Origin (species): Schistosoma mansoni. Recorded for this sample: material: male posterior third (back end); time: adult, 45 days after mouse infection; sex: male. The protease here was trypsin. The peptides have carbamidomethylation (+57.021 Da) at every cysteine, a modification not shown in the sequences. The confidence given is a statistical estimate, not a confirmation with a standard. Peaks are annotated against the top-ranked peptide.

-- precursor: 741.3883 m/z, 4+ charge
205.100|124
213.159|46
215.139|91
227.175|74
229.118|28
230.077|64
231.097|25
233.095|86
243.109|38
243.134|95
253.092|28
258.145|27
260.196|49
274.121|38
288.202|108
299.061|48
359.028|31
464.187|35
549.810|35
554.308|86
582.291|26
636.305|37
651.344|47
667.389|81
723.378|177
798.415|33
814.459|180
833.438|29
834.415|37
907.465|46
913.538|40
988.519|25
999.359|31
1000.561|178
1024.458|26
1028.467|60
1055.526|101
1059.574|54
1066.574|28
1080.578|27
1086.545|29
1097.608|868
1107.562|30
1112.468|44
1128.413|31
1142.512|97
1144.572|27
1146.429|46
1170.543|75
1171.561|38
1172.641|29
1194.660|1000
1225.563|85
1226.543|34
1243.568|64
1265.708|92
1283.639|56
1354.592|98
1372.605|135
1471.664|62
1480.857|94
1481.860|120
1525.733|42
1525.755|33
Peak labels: 213.159 (VL internal), 215.139 (EI-CO internal), 227.175 (b2), 229.118 (EV internal), 230.077 (DN internal), 231.097 (TE internal), 243.134 (EI internal), 288.202 (y2), 554.308 (y4), 651.344 (b6), 667.389 (y5), 798.415 (b7), 814.459 (y6), 913.538 (y7), 1000.561 (y8), 1028.467 (b9), 1080.578 (y9-NH3), 1097.608 (y9), 1142.512 (b10), 1194.660 (y10), 1225.563 (b11-H2O), 1226.543 (b11-NH3), 1243.568 (b11), 1265.708 (y11), 1354.592 (b12-H2O), 1372.605 (b12), 1471.664 (b13)
Potential peptides:
* LLSEAHFDDNTEVLIAPPSVFLHEIR (99%)
Explained intensity: 67%